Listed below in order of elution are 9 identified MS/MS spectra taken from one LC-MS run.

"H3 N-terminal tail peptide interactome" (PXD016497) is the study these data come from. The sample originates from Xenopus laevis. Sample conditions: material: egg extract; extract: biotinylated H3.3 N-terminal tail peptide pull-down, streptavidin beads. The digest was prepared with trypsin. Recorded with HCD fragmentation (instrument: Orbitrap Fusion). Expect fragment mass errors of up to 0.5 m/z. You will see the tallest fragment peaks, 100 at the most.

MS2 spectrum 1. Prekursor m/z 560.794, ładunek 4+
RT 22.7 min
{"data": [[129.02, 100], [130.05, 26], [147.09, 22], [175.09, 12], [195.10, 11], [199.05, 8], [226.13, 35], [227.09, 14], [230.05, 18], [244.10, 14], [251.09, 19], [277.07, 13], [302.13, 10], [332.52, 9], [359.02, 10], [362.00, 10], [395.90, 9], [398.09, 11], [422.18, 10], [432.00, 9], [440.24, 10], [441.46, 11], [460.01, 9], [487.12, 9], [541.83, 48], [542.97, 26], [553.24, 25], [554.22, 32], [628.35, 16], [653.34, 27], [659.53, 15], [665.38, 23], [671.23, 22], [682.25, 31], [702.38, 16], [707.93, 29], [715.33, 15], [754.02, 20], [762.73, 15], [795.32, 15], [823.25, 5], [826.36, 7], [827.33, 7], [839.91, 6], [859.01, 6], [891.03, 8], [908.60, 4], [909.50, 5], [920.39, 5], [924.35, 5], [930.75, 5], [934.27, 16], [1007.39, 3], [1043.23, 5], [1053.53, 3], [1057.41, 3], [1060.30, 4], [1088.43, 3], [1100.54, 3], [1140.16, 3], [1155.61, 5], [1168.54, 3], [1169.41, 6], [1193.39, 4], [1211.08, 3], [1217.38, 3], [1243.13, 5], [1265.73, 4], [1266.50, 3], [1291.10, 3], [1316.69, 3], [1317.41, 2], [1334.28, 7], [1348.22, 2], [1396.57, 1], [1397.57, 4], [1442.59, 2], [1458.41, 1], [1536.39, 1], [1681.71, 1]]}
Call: TQETEKQELTEQLEIHRK (high)
Chemical formula: C94H158N28O35
Interpreted peaks:
| m/z | ion |
|---|---|
| 129.02 | y1-H2O |
| 147.09 | y1 |
| 230.05 | b2 |
| 277.07 | y4^2 |
| 359.02 | b3 |
| 398.09 | y6^2 |
| 422.18 | y3-H2O |
| 440.24 | y3 |
| 460.01 | b4 |
| 553.24 | y4 |
| 628.35 | y15^3 |
| 659.53 | b11^2 |
| 671.23 | y16^3 |
| 682.25 | y5 |
| 762.73 | y12^2 |
| 795.32 | y6 |
| 826.36 | y13^2 |
| 891.03 | y14^2 |
| 1317.41 | b11 |

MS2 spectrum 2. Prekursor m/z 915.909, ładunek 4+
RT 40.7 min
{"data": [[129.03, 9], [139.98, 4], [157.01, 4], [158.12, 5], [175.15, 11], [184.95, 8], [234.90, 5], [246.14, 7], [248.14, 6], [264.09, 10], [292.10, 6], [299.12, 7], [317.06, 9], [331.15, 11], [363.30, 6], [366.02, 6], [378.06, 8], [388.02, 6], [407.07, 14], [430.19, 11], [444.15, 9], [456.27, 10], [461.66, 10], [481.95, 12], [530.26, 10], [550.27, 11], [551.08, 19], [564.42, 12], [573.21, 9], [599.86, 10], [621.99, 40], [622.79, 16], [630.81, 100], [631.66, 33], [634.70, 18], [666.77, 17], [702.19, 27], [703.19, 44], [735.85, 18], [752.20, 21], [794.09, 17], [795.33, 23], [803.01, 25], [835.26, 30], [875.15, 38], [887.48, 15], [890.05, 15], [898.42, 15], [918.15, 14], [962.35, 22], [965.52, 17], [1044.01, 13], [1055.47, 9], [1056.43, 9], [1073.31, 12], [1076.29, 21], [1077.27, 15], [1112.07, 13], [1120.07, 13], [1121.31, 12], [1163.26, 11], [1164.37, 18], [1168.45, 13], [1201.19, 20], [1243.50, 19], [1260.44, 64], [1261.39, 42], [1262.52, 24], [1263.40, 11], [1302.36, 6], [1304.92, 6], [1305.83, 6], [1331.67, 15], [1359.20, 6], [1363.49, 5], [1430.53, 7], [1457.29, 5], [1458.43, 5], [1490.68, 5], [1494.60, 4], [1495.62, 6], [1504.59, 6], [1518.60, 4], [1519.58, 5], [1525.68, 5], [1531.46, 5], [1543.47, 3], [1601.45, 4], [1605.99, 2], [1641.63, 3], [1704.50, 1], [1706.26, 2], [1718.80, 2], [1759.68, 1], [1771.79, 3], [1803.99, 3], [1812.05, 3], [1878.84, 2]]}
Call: QYYENLSGGSSPNNPHNSPQSAAPSNSGDGSELAAR (fairly high)
Chemical formula: C150H226N48O60
Interpreted peaks:
| m/z | ion |
|---|---|
| 157.01 | y1-H2O |
| 246.14 | y2 |
| 292.10 | b2 |
| 299.12 | y3-H2O |
| 317.06 | y3 |
| 430.19 | y4 |
| 550.27 | b10^2 |
| 630.81 | y13^2 |
| 702.19 | y15^2 |
| 703.19 | y7 |
| 794.09 | b6-NH3 |
| 875.15 | y9 |
| 962.35 | y10 |
| 1076.29 | y11 |
| 1077.27 | y11 iso1 |
| 1163.26 | y12 |
| 1201.19 | b23^2 |
| 1243.50 | y13-NH3 |
| 1260.44 | y13 |
| 1261.39 | y13 iso1 |
| 1494.60 | b14-NH3 |

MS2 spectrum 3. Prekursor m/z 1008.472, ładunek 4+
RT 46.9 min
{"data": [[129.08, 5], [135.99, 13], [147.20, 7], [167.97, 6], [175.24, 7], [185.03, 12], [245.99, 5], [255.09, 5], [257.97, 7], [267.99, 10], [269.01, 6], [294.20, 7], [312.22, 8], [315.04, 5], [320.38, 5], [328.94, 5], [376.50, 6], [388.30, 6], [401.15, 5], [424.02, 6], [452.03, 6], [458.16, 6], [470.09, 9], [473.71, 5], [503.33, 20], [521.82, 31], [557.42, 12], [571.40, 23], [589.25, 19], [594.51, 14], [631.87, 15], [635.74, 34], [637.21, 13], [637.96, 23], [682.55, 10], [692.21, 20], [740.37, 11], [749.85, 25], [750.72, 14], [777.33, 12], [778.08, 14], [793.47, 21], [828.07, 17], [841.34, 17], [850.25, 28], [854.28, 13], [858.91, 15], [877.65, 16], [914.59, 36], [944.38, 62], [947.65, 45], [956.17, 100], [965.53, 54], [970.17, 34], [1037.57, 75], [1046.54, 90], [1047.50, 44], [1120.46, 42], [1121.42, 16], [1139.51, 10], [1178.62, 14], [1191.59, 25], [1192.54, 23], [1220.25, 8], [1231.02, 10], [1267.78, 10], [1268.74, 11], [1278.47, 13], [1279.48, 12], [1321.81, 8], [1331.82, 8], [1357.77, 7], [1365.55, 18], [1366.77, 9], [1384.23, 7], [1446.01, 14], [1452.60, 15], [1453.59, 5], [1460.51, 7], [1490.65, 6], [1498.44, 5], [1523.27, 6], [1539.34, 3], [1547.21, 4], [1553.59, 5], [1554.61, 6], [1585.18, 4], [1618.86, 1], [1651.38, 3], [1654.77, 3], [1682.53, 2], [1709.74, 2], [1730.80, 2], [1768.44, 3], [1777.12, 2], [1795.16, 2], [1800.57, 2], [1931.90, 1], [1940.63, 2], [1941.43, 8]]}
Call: ESREQFQHVELDSNQTYPSTTTSSSASSTNIDDLKK (high)
Chemical formula: C167H264N48O68
Interpreted peaks:
| m/z | ion |
|---|---|
| 129.08 | y1-H2O |
| 135.99 | Imm-Y |
| 147.20 | y1 |
| 388.30 | y3 |
| 473.71 | y8^2 |
| 503.33 | y4 |
| 521.82 | b8^2 |
| 571.40 | b9^2 |
| 635.74 | b10^2 |
| 692.21 | b11^2 |
| 749.85 | b12^2 |
| 777.33 | b6 |
| 793.47 | b13^2 |
| 828.07 | y16^2 |
| 850.25 | b14^2 |
| 914.59 | b15^2 |
| 947.65 | b25^3 |
| 970.17 | y19^2 |
| 1046.54 | b17^2 |
| 1120.46 | y10 |
| 1121.42 | y10 iso1 |
| 1191.59 | y11 |
| 1192.54 | y11 iso1 |
| 1220.25 | y33^3 |
| 1231.02 | b21-NH3^2 or b21-H2O^2 |
| 1278.47 | y12 |
| 1279.48 | y12 iso1 |
| 1365.55 | y13 |
| 1446.01 | y27^2 |
| 1452.60 | y14 |
| 1453.59 | y14 iso1 |
| 1490.65 | b27-H2O^2 |
| 1498.44 | b12 |
| 1553.59 | y15 |
| 1554.61 | y29-H2O^2 |
| 1654.77 | y16 |
| 1682.53 | b14-NH3 |

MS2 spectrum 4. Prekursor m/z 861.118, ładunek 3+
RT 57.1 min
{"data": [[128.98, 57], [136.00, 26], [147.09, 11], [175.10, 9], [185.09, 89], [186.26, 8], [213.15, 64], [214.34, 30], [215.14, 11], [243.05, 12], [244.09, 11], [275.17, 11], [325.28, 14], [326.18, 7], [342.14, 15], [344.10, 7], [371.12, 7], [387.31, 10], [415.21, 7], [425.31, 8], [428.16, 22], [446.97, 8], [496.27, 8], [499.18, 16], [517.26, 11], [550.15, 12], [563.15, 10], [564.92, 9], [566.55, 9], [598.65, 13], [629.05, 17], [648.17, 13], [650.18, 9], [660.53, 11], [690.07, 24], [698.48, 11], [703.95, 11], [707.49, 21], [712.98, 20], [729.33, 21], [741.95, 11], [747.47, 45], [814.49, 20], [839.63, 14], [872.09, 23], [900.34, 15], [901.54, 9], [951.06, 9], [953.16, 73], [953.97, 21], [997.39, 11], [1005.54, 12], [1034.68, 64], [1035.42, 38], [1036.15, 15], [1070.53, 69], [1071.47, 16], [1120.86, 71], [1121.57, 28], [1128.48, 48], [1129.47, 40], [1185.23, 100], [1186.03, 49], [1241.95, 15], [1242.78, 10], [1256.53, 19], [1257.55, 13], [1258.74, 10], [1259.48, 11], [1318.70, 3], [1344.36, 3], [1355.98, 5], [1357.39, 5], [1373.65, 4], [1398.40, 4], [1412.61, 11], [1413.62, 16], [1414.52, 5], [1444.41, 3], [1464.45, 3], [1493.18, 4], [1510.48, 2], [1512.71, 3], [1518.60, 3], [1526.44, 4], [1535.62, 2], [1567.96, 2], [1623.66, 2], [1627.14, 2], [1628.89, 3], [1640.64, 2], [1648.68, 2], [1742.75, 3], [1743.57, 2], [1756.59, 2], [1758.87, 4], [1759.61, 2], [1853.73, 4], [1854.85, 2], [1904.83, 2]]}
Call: VLETAYYDTLGVKPNSTPDELKK (high)
Chemical formula: C116H185N27O39
Interpreted peaks:
| m/z | ion |
|---|---|
| 128.98 | y1-H2O |
| 136.00 | Imm-Y |
| 147.09 | y1 |
| 185.09 | a2 |
| 213.15 | b2 |
| 275.17 | y2 |
| 342.14 | b3 |
| 371.12 | y3-NH3 |
| 415.21 | a4 |
| 425.31 | b4-H2O |
| 496.27 | b5-H2O |
| 499.18 | y4-H2O |
| 517.26 | y4 |
| 564.92 | y10^2 |
| 629.05 | y11^2 |
| 690.07 | y18^3 |
| 729.33 | y6 |
| 747.47 | y20^3 |
| 900.34 | y8-NH3 |
| 901.54 | y8-NH3 iso1 |
| 953.16 | y17^2 |
| 1034.68 | y18^2 |
| 1070.53 | y19^2 |
| 1120.86 | y20^2 |
| 1128.48 | y10 |
| 1129.47 | y10 iso1 |
| 1185.23 | y21^2 |
| 1241.95 | y22^2 |
| 1256.53 | y11 |
| 1257.55 | y11 iso1 |
| 1412.61 | y13 |
| 1904.83 | y17 |

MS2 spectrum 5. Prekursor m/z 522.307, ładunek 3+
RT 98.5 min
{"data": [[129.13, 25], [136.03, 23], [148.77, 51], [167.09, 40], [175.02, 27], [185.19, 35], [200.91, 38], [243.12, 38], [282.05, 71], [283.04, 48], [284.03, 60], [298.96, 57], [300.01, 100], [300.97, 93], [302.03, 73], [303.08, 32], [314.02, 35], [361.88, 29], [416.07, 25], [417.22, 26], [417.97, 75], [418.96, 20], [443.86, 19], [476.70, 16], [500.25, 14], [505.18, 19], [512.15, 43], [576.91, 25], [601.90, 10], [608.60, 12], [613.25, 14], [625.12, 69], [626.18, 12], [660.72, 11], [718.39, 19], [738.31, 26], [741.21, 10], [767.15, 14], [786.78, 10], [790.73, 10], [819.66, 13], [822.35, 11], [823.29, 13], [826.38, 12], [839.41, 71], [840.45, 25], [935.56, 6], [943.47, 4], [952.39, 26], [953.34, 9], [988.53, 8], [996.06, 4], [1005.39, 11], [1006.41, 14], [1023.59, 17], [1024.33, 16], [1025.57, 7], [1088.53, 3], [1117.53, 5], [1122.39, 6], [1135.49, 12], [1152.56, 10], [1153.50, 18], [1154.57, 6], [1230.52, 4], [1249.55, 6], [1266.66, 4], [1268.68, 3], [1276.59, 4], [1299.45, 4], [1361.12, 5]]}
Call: ISVLEALTLLNNHK (high)
Chemical formula: C70H121N19O21
Interpreted peaks:
| m/z | ion |
|---|---|
| 200.91 | b2 |
| 282.05 | b3-H2O |
| 284.03 | y2 |
| 300.01 | b3 |
| 476.70 | y8^2 |
| 512.15 | y4 |
| 576.91 | y10^2 |
| 613.25 | b6 |
| 625.12 | y5 |
| 626.18 | y5 iso1 |
| 738.31 | y6 |
| 822.35 | y7-NH3 |
| 839.41 | y7 |
| 840.45 | y7 iso1 |
| 952.39 | y8 |
| 953.34 | y8 iso1 |
| 1006.41 | y9-NH3 |
| 1023.59 | y9 |
| 1135.49 | y10-NH3 |
| 1152.56 | y10 |

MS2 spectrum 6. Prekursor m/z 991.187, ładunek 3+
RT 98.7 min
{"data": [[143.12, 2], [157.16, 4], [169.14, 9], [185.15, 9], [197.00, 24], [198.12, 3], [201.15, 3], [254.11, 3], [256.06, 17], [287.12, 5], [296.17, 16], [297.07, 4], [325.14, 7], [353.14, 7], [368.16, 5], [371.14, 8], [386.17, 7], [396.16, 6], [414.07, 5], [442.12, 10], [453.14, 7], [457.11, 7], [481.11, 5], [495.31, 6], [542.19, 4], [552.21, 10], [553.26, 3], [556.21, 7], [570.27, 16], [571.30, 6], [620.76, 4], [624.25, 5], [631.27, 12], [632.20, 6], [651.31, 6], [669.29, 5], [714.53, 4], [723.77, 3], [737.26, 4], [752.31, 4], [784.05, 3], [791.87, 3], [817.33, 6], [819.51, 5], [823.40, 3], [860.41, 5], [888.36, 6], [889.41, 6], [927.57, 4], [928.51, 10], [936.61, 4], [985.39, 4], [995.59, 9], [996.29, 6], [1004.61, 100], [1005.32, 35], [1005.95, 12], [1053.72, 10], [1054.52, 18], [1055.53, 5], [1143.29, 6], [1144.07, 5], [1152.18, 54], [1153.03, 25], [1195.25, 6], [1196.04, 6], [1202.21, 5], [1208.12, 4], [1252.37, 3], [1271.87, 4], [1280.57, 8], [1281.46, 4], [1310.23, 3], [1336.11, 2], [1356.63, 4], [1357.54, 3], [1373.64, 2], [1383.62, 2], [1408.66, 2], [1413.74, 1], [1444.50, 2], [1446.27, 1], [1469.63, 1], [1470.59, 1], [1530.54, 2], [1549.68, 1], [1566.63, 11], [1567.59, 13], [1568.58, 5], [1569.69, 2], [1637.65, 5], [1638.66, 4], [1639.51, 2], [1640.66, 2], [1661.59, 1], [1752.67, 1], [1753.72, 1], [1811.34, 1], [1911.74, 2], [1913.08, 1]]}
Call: AIAVSAGVPVVPGTDAPISCLTEAKEFSNK (high)
Chemical formula: C131H215N33O43S
Interpreted peaks:
| m/z | ion |
|---|---|
| 157.16 | a2 |
| 185.15 | b2 |
| 256.06 | b3 |
| 442.12 | b5 |
| 552.21 | b7-H2O |
| 553.26 | b7-H2O iso1 |
| 570.27 | b7 |
| 571.30 | b7 iso1 |
| 624.25 | y5 |
| 651.31 | b8-H2O |
| 669.29 | b8 |
| 752.31 | y6 |
| 784.05 | y14^2 |
| 819.51 | y15^2 |
| 823.40 | y7 |
| 927.57 | y17^2 |
| 995.59 | y19-H2O^2 |
| 1004.61 | y19^2 |
| 1054.52 | y20^2 |
| 1152.18 | y22^2 |
| 1356.63 | y12 |
| 1357.54 | y12 iso1 |
| 1469.63 | y13 |
| 1470.59 | y13 iso1 |
| 1566.63 | y14 |
| 1567.59 | y14 iso1 |
| 1637.65 | y15 |
| 1638.66 | y15 iso1 |

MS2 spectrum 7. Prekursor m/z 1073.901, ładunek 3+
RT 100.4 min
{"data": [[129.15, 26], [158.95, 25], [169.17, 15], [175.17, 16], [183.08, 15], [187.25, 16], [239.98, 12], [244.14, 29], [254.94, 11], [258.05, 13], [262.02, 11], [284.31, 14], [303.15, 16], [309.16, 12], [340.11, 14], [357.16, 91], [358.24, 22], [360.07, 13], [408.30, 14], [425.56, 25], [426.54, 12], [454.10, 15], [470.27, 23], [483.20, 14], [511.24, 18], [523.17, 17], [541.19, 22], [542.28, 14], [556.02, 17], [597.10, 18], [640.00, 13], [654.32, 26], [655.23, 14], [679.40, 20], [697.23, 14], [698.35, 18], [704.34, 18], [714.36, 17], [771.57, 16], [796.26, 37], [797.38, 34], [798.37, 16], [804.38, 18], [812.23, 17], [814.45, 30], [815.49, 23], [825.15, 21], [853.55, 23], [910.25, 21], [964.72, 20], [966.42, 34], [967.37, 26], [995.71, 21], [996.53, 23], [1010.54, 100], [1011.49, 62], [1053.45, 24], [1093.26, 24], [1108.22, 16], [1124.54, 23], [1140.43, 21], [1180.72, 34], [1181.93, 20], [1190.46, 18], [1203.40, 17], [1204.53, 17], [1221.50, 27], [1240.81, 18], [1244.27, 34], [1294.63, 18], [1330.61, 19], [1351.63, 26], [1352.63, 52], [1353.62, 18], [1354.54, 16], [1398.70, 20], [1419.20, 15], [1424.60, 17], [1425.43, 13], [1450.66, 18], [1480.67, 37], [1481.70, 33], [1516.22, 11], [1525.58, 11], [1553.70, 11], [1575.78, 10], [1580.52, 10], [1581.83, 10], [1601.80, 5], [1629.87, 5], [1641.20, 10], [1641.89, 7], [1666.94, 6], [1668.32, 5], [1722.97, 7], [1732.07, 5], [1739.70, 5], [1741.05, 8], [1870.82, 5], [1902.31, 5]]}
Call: IMEHSVVGLSSVGEGASVEGGGGLPVSGSLLPLK (high)
Chemical formula: C140H235N37O47S
Interpreted peaks:
| m/z | ion |
|---|---|
| 357.16 | y3 |
| 358.24 | y3 iso1 |
| 470.27 | y4 |
| 483.20 | a4 |
| 511.24 | b4 |
| 697.23 | b6 |
| 796.26 | b7 |
| 814.45 | y8 |
| 966.42 | b9 |
| 967.37 | b9 iso1 |
| 1010.54 | y10 |
| 1011.49 | y10 iso1 |
| 1053.45 | b10 |
| 1140.43 | b11 |
| 1180.72 | y12 |
| 1221.50 | b12-H2O |
| 1294.63 | y14 |
| 1351.63 | y15 |
| 1480.67 | y16 or b32^2 |
| 1553.70 | b16 or y33^2 |
| 1666.94 | y18 |
| 1739.70 | b18 |

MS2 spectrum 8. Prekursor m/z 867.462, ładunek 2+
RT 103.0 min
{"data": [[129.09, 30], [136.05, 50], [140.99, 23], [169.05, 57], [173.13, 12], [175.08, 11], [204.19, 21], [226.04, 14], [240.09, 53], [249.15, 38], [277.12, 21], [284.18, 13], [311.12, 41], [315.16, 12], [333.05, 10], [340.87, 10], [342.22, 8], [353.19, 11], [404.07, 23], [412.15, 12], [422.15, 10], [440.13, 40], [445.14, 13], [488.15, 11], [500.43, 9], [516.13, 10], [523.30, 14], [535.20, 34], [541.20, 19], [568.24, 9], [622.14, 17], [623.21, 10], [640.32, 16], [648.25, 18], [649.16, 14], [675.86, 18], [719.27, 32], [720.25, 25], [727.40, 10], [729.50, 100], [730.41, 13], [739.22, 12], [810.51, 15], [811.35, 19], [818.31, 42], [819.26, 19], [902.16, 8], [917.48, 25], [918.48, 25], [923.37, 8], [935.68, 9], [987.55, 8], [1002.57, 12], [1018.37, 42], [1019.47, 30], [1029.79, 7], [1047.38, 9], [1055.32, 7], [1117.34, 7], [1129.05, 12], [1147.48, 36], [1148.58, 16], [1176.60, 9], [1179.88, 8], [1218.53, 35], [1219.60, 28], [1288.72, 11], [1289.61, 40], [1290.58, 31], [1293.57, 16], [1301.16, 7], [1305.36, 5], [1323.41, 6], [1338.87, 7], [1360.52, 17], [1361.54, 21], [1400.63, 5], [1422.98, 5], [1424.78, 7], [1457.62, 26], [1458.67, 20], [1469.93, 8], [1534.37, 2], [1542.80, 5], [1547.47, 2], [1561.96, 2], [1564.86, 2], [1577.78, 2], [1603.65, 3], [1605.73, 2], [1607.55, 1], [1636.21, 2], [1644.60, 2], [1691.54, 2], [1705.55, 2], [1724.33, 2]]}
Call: LYPAAAETVVAIMAEGK (high)
Chemical formula: C78H128N18O24S
Interpreted peaks:
| m/z | ion |
|---|---|
| 129.09 | y1-H2O |
| 136.05 | Imm-Y |
| 249.15 | a2 |
| 277.12 | b2 |
| 315.16 | y3-H2O |
| 333.05 | y3 |
| 404.07 | y4 |
| 445.14 | b4 |
| 488.15 | a5 |
| 516.13 | b5 |
| 535.20 | y5 |
| 648.25 | y6 |
| 719.27 | y7 |
| 729.50 | y15^2 |
| 811.35 | y16^2 |
| 818.31 | y8 |
| 819.26 | y8 iso1 |
| 917.48 | y9 |
| 987.55 | a10 |
| 1018.37 | y10 |
| 1019.47 | y10 iso1 |
| 1147.48 | y11 |
| 1148.58 | y11 iso1 |
| 1218.53 | y12 |
| 1219.60 | y12 iso1 |
| 1289.61 | y13 |
| 1290.58 | y13 iso1 |
| 1360.52 | y14 |
| 1457.62 | y15 |
| 1458.67 | y15 iso1 |
| 1603.65 | y16-NH3 |

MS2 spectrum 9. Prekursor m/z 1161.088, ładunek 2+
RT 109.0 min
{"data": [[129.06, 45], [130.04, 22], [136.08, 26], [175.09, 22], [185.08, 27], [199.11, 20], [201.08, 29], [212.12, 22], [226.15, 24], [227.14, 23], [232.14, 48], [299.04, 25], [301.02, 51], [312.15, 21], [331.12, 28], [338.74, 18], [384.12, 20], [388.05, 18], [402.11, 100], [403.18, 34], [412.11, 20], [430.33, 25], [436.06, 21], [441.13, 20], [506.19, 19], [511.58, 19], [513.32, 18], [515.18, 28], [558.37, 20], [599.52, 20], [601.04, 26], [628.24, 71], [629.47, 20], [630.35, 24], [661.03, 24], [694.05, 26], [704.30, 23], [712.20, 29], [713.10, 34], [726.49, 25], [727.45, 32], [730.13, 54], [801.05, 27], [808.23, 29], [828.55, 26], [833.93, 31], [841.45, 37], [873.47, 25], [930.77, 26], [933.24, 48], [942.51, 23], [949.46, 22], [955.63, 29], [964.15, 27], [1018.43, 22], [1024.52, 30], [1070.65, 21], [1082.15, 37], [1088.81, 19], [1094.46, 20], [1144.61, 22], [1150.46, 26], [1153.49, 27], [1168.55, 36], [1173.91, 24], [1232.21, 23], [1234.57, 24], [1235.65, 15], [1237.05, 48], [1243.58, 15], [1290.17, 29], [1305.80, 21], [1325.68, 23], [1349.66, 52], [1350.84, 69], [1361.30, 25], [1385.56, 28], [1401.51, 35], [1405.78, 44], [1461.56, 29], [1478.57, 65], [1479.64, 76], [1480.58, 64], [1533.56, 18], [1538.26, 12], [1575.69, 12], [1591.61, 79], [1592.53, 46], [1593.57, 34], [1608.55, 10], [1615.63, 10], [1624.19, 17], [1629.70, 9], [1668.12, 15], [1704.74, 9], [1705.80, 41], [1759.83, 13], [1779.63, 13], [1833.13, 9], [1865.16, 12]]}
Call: STQGDQIIEDEYNTVLIAVGR (high)
Chemical formula: C99H161N27O37
Interpreted peaks:
| m/z | ion |
|---|---|
| 136.08 | Imm-Y |
| 175.09 | y1 |
| 232.14 | y2 |
| 299.04 | b3-H2O |
| 331.12 | y3 |
| 384.12 | y4-H2O |
| 402.11 | y4 |
| 403.18 | y4 iso1 |
| 515.18 | y5 |
| 628.24 | y6 |
| 712.20 | b7-H2O |
| 713.10 | b7-NH3 |
| 727.45 | y7 |
| 730.13 | b7 |
| 828.55 | y8 |
| 942.51 | y9 |
| 1234.57 | y11 |
| 1235.65 | y11 iso1 |
| 1349.66 | y12 |
| 1361.30 | b12-H2O |
| 1461.56 | y13-NH3 |
| 1478.57 | y13 |
| 1591.61 | y14 |
| 1592.53 | y14 iso1 |
| 1704.74 | y15 |